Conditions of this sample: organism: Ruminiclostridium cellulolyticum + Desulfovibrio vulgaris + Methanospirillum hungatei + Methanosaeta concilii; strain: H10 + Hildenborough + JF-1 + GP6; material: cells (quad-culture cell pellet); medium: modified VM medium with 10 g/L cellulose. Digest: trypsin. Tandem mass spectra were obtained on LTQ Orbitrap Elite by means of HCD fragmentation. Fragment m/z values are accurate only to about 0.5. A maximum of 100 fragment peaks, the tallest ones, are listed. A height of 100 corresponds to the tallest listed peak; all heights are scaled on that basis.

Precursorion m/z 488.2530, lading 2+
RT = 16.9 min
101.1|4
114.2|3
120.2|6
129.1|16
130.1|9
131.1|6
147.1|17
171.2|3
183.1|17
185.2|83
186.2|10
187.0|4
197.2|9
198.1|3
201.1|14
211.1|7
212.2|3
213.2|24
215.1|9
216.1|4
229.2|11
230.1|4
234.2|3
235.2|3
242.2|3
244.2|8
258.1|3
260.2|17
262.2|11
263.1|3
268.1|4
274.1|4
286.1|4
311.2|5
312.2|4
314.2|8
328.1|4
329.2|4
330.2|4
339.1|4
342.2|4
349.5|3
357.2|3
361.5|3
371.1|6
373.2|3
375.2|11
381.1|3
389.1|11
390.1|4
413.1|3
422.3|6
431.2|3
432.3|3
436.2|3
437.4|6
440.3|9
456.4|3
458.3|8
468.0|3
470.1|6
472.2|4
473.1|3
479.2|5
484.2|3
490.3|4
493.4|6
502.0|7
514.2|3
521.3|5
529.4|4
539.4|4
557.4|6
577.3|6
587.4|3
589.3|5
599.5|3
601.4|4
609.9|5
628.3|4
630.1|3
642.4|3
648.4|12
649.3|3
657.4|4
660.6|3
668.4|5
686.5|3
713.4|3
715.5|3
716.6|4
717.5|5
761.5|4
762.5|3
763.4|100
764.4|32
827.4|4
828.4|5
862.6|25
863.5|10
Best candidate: IVDASDIDK (firm)
PTMs: none
Chemical formula: C41H70N10O17
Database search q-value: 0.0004
Protein: Ribosomal RNA small subunit methyltransferase A (rsmA, B8I4K5)
Species: Ruminiclostridium cellulolyticum
Neutral mass: 974.491 Da
Assignments: 147.1: y1 | 262.2: y2 | 375.2: y3 | 490.3: y4 | 577.3: y5 | 648.4: y6 | 763.4: y7 | 862.6: y8 | 213.2: b2 | 328.1: b3 | 601.4: b6 | 129.1: y1-H2O | 244.2: y2-H2O | 357.2: y3-H2O | 185.2: a2 | 649.3: y6 isotope | 764.4: y7 isotope | 863.5: y8 isotope